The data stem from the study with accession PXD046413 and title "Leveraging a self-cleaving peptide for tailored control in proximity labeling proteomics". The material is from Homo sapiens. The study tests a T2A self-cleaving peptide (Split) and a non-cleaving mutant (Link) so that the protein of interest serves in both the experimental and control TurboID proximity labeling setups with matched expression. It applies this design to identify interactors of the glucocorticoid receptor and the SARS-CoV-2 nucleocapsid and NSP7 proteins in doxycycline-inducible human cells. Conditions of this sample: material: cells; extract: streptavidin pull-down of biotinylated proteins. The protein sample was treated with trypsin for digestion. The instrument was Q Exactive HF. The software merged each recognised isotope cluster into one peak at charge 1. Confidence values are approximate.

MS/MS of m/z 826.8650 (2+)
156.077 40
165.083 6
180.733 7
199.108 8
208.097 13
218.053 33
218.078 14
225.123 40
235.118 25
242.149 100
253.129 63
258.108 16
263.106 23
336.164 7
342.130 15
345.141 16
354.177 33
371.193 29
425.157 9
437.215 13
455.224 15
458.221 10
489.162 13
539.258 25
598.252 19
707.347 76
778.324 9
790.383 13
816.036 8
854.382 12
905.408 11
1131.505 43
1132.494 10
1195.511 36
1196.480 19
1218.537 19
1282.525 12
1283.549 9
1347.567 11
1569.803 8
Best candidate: LQESPEDM[Oxidation]PAGQTPH 0.99
Mods: oxidation on M8 | Mass error: +0.4 ppm | Intensity explained: 78% | Bond coverage: 9 of 14 | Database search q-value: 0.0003 | Species: Homo sapiens | Measured neutral mass: 1651.715 Da | Termini: one end was not made by the enzyme
Fragment annotation: 156.077 = y1 +H, 253.129 = y2 +P, 354.177 = y3 +T, 539.258 = y5 +GQ, 707.347 = y7 +PA, 854.382 = y8 +M[Oxidation], 1195.511 = y11 +PED, 598.252 = y11^2, 1282.525 = y12 +S, 242.149 = b2 +LQ, 371.193 = b3 +E, 458.221 = b4 +S, 235.118 = y2-H2O, 336.164 = y3-H2O, 790.383 = y8-CH4SO, 905.408 = y9-CH4SO, 1131.505 = y11-CH4SO, 1218.537 = y12-CH4SO, 225.123 = b2-NH3, 199.108 = TP internal, 258.108 = QE internal, 342.130 = PED internal, 345.141 = QES internal, 455.224 = PAGQT internal, 489.162 = PEDM[Oxidation] internal